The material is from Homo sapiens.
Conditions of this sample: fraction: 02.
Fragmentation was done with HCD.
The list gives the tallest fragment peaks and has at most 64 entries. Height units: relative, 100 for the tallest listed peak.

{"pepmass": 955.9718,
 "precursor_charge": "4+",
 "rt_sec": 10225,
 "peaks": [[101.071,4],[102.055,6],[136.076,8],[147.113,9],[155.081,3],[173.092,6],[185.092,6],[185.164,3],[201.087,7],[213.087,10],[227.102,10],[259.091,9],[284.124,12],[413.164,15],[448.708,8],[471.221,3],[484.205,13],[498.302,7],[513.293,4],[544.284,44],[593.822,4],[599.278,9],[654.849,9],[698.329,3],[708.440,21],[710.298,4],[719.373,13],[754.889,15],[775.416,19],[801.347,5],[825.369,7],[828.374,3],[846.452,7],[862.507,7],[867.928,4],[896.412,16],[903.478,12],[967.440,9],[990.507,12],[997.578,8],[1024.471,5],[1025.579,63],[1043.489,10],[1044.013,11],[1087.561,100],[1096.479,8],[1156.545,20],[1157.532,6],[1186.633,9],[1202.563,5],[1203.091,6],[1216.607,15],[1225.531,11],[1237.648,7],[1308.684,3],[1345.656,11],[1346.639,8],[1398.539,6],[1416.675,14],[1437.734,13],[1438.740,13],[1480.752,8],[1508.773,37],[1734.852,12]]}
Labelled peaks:
147.113: y1+ +K
775.416: y7+
846.452: y8+ +A
903.478: y9+ +G
990.507: y10+ +S
1087.561: y11+ +P
544.284: y11++
1216.607: y12+ +E
1345.656: y13+ +E
1416.675: y14+ +A
1043.489: y22++
1156.545: y24++ +PE
498.302: b4+
708.440: b6+ +PL
862.507: b8+ +PG
1025.579: b9+ +Y
513.293: b9++
1237.648: b11+ +PD
1308.684: b12+ +A
654.849: b12++
1437.734: b13+ +E
719.373: b13++
1508.773: b14+ +A
754.889: b14++
1734.852: b16+ +PE
867.928: b16++
185.164: a2+
997.578: a9+
155.081: PG internal
173.092: AE-CO internal
185.092: PS internal
201.087: AE internal
213.087: PD internal
227.102: PE internal
259.091: EE internal
284.124: PDA internal
413.164: PDAE internal
471.221: PSSAGA internal
484.205: PDAEA internal
101.071: Imm-Q
102.055: Imm-E
136.076: Imm-Y
1438.740: b13+ isotope
Ranking:
* IVERPLPGYPDAEAPEPSSAGAQAAEEPSGAGSEELIK isolated at M+1 (0.90)
Modified residues: none | Calculated mass: 3818.8487 Da | Bonds covered: 18 of 37 | Protein's organism: Homo sapiens | Neutral mass: 3819.858 Da (M+1 peak)